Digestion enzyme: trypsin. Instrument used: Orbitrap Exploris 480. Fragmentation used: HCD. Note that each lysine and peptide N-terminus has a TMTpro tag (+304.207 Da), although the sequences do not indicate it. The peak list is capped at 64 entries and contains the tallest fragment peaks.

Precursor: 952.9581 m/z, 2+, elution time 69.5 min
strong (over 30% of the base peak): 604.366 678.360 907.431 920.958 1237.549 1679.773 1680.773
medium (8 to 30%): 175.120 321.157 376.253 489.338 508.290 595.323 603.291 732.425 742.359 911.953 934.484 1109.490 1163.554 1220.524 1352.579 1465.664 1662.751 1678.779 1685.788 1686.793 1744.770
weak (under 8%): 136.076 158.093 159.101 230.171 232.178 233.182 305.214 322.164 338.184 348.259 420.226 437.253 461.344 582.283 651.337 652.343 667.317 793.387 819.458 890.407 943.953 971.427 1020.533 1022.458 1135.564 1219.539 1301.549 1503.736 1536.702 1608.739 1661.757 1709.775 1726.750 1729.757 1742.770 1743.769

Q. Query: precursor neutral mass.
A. Using (m/z − 1.00728) × 2, the mass is 1903.902 Da.

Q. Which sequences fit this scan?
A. ALDQSDNDM[+15.9949]SAVYR, 99%

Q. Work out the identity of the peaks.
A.
immonium Y 136.08
y1-NH3 158.09
y1 175.12
cleaved tag 305.21
y2-NH3 321.16
y2 338.18
a1 348.26
b1 376.25
y3-NH3 420.23
y3 437.25
a2 461.34
b2 489.34
y4 508.29
y5 595.32
b3 604.37
y6-CH4SO 678.36
b4 732.43
y6 742.36
y7-CH4SO 793.39
b5 819.46
y8-CH4SO 907.43
parent-CH4SO++ 920.96
b6 934.48
parent-H2O++ 943.95
y8 971.43
y9-CH4SO 1022.46
y10-CH4SO 1109.49
a8 1135.56
b8 1163.55
y11-CH4SO 1237.55
y11 1301.55
y12-CH4SO 1352.58
y13-CH4SO 1465.66
b12-CH4SO 1503.74

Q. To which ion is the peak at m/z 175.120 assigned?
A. Peak m/z 175.120 -> y1: the last residue (R), charge 1+.